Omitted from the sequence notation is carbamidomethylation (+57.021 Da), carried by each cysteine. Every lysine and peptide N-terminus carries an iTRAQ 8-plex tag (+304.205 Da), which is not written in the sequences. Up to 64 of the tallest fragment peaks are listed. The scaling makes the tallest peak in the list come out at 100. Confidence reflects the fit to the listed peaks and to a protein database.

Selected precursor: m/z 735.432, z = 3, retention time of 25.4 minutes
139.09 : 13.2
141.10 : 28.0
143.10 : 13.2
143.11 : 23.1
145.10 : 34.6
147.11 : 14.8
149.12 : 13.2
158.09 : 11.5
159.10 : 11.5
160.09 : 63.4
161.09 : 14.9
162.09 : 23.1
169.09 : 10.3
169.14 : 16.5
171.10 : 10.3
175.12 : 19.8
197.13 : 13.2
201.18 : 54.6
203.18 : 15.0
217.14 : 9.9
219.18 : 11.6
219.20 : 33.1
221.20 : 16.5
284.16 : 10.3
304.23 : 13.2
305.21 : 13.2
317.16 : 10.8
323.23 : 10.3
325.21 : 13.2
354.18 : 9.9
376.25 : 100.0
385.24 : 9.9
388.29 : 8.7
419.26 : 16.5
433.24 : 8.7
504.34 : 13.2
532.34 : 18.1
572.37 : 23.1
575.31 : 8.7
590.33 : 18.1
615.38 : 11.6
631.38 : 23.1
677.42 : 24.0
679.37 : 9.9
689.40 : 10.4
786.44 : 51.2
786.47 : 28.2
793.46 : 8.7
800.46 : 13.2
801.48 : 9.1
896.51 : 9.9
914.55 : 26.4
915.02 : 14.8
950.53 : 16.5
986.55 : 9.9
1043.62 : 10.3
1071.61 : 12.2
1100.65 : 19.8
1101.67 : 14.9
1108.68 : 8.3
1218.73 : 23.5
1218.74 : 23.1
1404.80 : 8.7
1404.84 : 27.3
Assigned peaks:
175.12	y1
590.33	y5
689.40	y6
786.44	y7
1218.74	y8
1404.80	y10
915.02	y14++
376.25	b1
572.37	b3
986.55	b7
158.09	y1-NH3
950.53	b13-NH3++
284.16	internal PVS
305.21	tag ion
Proposed peptide: APVIDADKPVSSQLR - very strong
Mods: only the fixed ones
Chemical formula: C83[13C]14H166N26[15N]2O29
Explained intensity: 28%
Cleavages seen: 8 of 14
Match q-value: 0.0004
Organism: Mus musculus
Precursor neutral mass: 2203.274 Da
Stretches of unproven order: P2-V3, I4-D5, A6-D7, S11-L14

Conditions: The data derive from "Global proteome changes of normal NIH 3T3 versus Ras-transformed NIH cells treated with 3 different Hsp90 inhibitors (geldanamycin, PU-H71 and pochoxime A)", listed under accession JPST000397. Organism of origin: Mus musculus. Experimental condition: material: cultured fibroblast cells; time: 24 h treatment; medium: DMEM with 10% fetal bovine serum; mixed in run: normal NIH-3T3 and Ras-transformed NIH-3T3 cells treated with vehicle (DMSO), geldanamycin, PU-H71 or pochoxime A. The digestion used trypsin. Tandem mass spectra were obtained on TripleTOF 5600.